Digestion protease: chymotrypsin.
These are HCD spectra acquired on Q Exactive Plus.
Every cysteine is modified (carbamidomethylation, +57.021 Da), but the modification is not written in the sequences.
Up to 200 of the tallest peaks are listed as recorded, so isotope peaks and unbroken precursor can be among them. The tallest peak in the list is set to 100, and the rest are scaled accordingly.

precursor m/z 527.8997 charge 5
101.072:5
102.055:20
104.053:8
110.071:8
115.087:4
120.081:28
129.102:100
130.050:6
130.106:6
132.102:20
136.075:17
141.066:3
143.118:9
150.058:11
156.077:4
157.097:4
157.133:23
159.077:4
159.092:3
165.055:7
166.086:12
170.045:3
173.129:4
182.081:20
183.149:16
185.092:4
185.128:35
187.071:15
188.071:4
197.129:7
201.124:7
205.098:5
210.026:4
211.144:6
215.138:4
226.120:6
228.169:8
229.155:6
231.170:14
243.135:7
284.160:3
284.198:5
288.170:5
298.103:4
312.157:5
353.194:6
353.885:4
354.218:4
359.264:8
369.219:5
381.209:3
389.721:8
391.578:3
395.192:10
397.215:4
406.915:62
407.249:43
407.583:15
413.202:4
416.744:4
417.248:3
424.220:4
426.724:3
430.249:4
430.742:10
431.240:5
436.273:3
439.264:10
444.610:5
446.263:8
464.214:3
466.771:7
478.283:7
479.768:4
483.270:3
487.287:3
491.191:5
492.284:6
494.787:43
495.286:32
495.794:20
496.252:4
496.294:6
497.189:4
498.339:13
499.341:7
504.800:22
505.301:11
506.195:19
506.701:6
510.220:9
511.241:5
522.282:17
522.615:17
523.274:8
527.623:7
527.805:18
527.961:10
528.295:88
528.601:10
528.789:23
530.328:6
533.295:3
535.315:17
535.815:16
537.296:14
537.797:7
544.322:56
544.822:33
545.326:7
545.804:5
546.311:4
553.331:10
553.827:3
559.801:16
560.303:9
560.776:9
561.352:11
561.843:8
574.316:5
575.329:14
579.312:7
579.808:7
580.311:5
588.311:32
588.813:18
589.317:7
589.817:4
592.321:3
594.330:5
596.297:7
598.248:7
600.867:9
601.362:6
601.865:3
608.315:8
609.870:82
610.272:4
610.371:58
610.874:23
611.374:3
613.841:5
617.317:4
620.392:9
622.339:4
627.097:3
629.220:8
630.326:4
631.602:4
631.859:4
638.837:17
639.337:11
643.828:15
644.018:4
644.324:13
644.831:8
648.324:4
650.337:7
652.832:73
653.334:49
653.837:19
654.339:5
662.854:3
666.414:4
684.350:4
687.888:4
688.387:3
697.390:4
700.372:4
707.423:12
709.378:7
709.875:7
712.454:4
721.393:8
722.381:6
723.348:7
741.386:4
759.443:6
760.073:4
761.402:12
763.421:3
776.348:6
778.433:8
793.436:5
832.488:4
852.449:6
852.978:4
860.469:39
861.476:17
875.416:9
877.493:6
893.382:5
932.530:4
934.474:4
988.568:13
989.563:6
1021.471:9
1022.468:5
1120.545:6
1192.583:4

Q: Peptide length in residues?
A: Number of residues: 25.

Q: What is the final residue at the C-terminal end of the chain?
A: L/I, leucine or isoleucine.

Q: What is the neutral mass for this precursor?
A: The m/z less the proton mass (1.00728), all multiplied by 5, is 2634.462 Da.

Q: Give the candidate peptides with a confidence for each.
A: IAVKAHSPQGEGEIPLHRGEAVKVL
Confidence in the match: 99%

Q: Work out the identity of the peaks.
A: 101.072: imm(Q), 102.055: imm(E), 110.071: imm(H), 132.102: y1, 157.133: a2, 185.128: b2, 231.170: y2, 284.198: b3, 359.264: y3, 406.915: y11+++, 407.249: internal LHR, 436.273: y8++, 444.610: y12+++, 466.771: b9++, 504.800: y9++, 505.301: y9++ 13C, 559.801: b11++, 560.303: b11++ 13C, 579.312: b12-H2O++, 588.311: b12++, 588.813: b12++ 13C, 589.317: b12++ 13C2, 589.817: b12++ 13C3, 598.248: internal PQGEGE, 600.867: y11-H2O++, 609.870: y11++, 610.371: y11++ 13C, 610.874: y11++ 13C2, 611.374: y11++ 13C3, 620.392: b6, 643.828: b13-H2O++, 644.324: b13-H2O++ 13C, 644.831: b13-H2O++ 13C2, 652.832: b13++, 653.334: b13++ 13C, 653.837: b13++ 13C2, 654.339: b13++ 13C3, 666.414: y12++, 700.372: b14-H2O++, 707.423: b7, 709.378: b14++, 709.875: b14++ 13C, 759.443: y14++, 932.530: b9

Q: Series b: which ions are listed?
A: b2, b3, b6, b7, b9, b11, b12, b13 and b14.